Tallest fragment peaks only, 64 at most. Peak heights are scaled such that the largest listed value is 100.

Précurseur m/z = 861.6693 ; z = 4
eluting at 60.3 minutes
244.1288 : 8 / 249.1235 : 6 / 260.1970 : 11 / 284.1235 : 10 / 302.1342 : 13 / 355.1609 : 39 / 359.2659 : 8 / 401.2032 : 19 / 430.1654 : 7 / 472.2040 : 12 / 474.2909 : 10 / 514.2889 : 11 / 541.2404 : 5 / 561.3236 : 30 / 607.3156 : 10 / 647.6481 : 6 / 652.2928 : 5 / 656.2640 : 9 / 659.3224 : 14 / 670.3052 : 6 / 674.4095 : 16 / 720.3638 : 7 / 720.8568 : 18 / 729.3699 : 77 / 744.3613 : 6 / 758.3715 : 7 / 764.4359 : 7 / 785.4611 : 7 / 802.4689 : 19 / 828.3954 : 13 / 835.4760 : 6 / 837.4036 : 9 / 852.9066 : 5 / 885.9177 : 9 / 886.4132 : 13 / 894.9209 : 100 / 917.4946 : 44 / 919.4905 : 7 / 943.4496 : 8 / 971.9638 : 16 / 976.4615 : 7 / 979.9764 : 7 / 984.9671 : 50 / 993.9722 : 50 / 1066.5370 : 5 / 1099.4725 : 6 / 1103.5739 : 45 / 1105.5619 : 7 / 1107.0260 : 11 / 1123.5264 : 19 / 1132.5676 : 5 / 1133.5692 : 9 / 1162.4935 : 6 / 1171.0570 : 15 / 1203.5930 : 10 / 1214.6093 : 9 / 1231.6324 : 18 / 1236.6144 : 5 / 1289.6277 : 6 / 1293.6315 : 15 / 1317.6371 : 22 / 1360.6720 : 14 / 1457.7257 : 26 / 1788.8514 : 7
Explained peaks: {"b17 2+": 894.9209, "y12 2+": 729.3699, "b19 2+": 993.9722, "b19-H2O 2+": 984.9671, "y9": 1103.5739, "y8": 917.4946, "int(PEQ)": 355.1609, "y5": 561.3236, "y12": 1457.7257, "b12": 1317.6371, "y7": 802.4689, "b4": 401.2032, "y12-NH3 2+": 720.8568, "y10": 1231.6324, "y6": 674.4095, "b22 2+": 1171.0570, "b12 2+": 659.3224, "y11": 1360.6720, "b16-H2O 2+": 828.3954, "b3": 302.1342, "b17-NH3 2+": 886.4132, "int(PTGTD)": 472.2040, "y2": 260.1970, "b5": 514.2889, "b21 2+": 1107.0260, "b3-H2O": 284.1235, "y4": 474.2909, "y10-H2O 2+": 607.3156, "b11": 1203.5930, "y10-NH3": 1214.6093, "b16 2+": 837.4036, "int(PEQWD)": 656.2640, "b18 2+": 943.4496, "y3": 359.2659, "b14 2+": 758.3715, "b17": 1788.8514, "b7": 764.4359, "y12-H2O 2+": 720.3638, "b8": 835.4760, "int(PEQW)": 541.2404, "b10": 1066.5370}
Assignment: DSVVILHAC[+57.0215]AHNPTGTDPTPEQWDQISDVIK
Confidence: confident, 99%
Alternative assignments: none
Formula: C149H231N41O51S
Theoretical neutral mass: 3442.6463 Da
Mass error: +0.5 ppm
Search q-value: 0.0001

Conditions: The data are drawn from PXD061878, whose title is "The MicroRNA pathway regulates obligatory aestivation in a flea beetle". Sample source (organism): Psylliodes chrysocephalus. Experimental condition: material: whole body, adult females (pool of 4). Proteolysis was carried out with trypsin. These are HCD spectra acquired on Q Exactive.